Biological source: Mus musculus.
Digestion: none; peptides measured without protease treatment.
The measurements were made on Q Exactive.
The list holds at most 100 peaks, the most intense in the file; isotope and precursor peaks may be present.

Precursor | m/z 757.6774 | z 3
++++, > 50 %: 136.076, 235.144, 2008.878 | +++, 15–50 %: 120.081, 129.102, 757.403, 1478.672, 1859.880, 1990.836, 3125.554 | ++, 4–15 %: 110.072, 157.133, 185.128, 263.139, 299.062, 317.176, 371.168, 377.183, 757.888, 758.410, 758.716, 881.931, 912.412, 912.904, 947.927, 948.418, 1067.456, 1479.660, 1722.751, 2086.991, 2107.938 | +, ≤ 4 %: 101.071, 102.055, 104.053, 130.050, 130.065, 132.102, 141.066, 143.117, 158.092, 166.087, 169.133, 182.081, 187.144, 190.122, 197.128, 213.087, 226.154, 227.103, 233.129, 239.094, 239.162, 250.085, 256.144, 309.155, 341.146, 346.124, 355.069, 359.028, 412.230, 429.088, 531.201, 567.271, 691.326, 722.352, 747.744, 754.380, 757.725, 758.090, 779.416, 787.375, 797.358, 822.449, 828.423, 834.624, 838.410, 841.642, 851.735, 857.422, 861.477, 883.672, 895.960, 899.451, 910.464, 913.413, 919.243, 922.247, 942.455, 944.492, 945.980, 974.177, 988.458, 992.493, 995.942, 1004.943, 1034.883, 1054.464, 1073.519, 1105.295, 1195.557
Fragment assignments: [(102.055, "E immonium"), (104.053, "M immonium"), (136.076, "Y immonium"), (182.081, "y1"), (213.087, "DP internal"), (235.144, "a2"), (263.139, "b2"), (346.124, "TED internal"), (377.183, "b3"), (412.230, "PWK internal"), (691.326, "y10(2+)"), (797.358, "y12(2+)"), (912.412, "y14(2+)"), (947.927, "y15(2+)"), (995.942, "y16-H2O(2+)"), (1004.943, "y16(2+)"), (1054.464, "y17(2+)"), (1067.456, "y8"), (1195.557, "y9"), (1478.672, "y11"), (1722.751, "y13"), (1990.836, "y16-H2O"), (2008.878, "y16"), (2107.938, "y17")]
Best hit: YVNATEDPWKANYRMYSY, probability 99%
Modified residues: none; Molecular formula: C104H143N25O31S; Precursor error: +0.1 ppm; Share of listed intensity explained: 54%; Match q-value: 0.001; From protein: S-formylglutathione hydrolase (Esd, Q9R0P3); Residues: 106-123; Protein's organism: Mus musculus; Order taken from the database: A11-S17